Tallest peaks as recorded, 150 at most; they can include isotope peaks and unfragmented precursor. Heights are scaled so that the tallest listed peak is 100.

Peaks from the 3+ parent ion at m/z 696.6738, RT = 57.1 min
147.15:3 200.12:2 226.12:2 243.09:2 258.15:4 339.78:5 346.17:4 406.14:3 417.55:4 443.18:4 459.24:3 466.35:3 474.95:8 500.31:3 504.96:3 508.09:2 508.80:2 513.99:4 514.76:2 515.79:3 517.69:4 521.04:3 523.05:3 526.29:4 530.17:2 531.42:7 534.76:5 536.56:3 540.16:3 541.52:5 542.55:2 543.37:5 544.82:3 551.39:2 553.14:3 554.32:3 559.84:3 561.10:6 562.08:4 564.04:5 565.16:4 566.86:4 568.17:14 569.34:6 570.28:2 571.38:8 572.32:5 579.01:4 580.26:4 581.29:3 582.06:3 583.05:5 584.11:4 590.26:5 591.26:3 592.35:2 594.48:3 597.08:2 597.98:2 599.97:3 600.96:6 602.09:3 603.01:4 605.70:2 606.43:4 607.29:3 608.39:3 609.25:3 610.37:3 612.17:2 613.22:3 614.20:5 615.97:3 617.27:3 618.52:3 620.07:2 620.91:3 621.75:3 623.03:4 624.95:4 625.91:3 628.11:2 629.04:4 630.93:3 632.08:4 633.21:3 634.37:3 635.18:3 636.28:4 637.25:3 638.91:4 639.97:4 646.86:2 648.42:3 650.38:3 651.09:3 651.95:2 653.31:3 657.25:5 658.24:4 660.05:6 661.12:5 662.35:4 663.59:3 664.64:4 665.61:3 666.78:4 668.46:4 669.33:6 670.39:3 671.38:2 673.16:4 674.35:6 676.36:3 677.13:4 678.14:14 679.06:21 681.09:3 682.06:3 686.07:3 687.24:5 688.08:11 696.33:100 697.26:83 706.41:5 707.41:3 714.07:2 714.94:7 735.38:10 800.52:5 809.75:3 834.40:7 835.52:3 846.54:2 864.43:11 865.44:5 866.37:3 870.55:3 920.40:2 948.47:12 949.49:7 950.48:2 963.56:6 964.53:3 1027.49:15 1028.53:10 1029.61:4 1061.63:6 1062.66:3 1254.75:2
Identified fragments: {"147.15": "y(1)", "346.17": "y(3)", "459.24": "y(4)", "606.43": "y(5)", "735.38": "y(6)", "864.43": "y(7)", "1027.49": "y(8)", "543.37": "b(5)", "706.41": "b(6)", "834.40": "b(7)", "948.47": "b(8)", "474.95": "b(8)++", "1061.63": "b(9)", "531.42": "b(9)++", "258.15": "y(2)-NH3", "526.29": "b(5)-NH3", "707.41": "b(6) isotope", "835.52": "b(7) isotope", "865.44": "y(7) isotope", "949.49": "b(8) isotope", "1028.53": "y(8) isotope", "1062.66": "b(9) isotope"}
Candidate: VARDTYQNLYEEM[+15.9949]LAQK - 99%
Mods: oxidation on M13
Chemical formula: C90H142N24O31S
Calculated monoisotopic mass: 2086.9994 Da
Mass error: +0.1 ppm
Bonds covered: 11 of 16
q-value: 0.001

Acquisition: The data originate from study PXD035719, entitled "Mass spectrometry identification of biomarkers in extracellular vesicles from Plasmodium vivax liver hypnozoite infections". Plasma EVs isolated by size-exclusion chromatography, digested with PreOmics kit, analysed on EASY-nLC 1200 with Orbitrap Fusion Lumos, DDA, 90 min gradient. Sample details: material: plasma extracellular vesicles. For digestion, trypsin was used. Spectra were acquired by HCD fragmentation; the instrument was Orbitrap Fusion Lumos. The fragment scans are low resolution (about ±0.5 m/z).